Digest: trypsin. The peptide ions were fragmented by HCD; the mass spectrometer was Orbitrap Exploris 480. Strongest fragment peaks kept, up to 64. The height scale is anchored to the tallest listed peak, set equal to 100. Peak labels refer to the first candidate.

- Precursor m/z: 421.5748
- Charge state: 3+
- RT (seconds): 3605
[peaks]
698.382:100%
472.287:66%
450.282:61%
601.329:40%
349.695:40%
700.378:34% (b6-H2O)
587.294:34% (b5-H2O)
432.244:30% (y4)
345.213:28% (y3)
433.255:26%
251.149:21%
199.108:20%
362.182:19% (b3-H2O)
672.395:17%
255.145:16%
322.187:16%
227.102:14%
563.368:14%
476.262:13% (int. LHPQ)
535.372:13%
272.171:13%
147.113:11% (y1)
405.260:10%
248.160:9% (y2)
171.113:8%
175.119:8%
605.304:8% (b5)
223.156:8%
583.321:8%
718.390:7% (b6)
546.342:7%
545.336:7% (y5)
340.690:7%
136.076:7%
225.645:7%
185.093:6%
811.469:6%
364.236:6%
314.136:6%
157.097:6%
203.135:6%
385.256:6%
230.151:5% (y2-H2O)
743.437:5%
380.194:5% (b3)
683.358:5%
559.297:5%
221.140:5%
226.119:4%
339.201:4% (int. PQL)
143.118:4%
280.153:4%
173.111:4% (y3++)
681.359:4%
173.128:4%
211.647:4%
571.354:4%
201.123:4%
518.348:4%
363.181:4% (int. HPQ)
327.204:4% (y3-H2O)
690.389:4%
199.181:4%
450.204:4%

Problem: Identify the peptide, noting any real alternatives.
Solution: ELHPQLLSPTK
Estimated probability: 0.99
Probably mixed in: KALHIPESLPR, charge 3, m/z 420.92; its peaks: 175.119 -> y1, 272.171 -> y2, 385.256 -> y3, 450.282 -> b4, 472.287 -> y4, 563.368 -> b5, 601.329 -> y5, 698.382 -> y6, 811.469 -> y7